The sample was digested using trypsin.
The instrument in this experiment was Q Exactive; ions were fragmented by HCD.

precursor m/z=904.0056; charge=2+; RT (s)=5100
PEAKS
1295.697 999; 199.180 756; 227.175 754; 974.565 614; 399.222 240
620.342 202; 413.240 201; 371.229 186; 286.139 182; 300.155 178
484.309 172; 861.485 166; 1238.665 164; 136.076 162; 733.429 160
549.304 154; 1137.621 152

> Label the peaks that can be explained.
imm(Y) = 136.076, a2 = 199.180, b2 = 227.175, int EGV = 286.139, int LEG = 300.155, int LEGV = 399.222, b4 = 413.240, y5 = 549.304, y6 = 620.342, y7 = 733.429, y8 = 861.485, y9 = 974.565, y10 = 1137.621, y11 = 1238.665, y12 = 1295.697

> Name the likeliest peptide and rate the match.
ILEGVGTYLQLASMLAK - 99%

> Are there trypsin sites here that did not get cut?
Zero missed sites.